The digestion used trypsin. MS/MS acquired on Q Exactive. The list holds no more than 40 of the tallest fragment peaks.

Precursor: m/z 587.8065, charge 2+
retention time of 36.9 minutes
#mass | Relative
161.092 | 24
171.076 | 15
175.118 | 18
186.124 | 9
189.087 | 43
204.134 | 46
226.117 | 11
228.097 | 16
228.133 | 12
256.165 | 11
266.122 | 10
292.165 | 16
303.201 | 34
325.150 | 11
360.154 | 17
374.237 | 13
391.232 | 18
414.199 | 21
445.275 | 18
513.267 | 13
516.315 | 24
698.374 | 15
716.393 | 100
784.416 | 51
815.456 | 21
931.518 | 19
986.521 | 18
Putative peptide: STGNVEAAAAVGK
P(correct): 0.99
Chemical formula: C48H83N15O19
Calculated mass: 1173.5990 Da
Intensity explained: 71%
Bond coverage: 8 of 12
Precursor neutral mass: 1173.598 Da
Order not shown by the fragments: S1-T2, G3-N4, E6-A7, G12-K13
Interpreted peaks: 204.134 [y2] | 303.201 [y3] | 374.237 [y4] | 445.275 [y5] | 516.315 [y6] | 716.393 [y8] | 815.456 [y9] | 986.521 [y11] | 189.087 [b2] | 360.154 [b4] | 186.124 [y2-H2O] | 698.374 [y8-H2O] | 171.076 [b2-H2O] | 228.097 [b3-H2O] | 161.092 [a2] | 228.133 [int AVG] | 414.199 [int NVEA]